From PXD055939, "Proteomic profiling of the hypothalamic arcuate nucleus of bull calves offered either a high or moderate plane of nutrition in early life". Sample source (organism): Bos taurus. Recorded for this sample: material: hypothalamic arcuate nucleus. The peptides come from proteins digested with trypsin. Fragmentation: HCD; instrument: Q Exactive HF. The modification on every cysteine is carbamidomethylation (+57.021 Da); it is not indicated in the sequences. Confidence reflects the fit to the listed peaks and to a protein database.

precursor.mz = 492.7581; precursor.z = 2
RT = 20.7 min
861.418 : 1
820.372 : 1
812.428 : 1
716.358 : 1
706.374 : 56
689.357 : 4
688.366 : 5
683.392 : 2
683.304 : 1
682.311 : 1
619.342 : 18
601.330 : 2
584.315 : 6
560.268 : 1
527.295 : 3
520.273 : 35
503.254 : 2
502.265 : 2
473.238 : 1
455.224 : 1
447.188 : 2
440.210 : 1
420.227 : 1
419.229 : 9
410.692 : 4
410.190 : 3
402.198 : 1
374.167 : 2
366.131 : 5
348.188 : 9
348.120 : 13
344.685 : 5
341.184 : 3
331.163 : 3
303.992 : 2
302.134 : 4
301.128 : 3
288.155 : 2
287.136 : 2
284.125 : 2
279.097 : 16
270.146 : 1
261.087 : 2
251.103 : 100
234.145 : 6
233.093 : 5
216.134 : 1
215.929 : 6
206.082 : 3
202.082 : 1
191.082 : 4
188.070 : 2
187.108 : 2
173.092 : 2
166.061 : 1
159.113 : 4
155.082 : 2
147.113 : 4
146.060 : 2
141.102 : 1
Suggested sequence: ATEVGPASPR (very likely)
Modifications: none
Formula: C41H69N13O15
Error: -2.0 ppm
Cleavages seen: 4 of 9
Protein: Sphingosine-1-phosphate phosphatase 1 (SGPP1, A0JNA1)
Measured neutral mass: 983.502 Da
Order not shown by the fragments: A1-T2, P6-R10
Peak annotations: 527.295 (y5) | 584.315 (y6) | 683.392 (y7) | 812.428 (y8) | 173.092 (b2) | 302.134 (b3) | 155.082 (b2-H2O) | 284.125 (b3-H2O) | 440.210 (b5-H2O)
Looks chimeric with: DYSVTANSK, charge 2, m/z 492.74; its peaks: 147.113 (y1) | 234.145 (y2) | 279.097 (b2) | 348.188 (y3) | 366.131 (b3) | 520.273 (y5) | 619.342 (y6) | 706.374 (y7)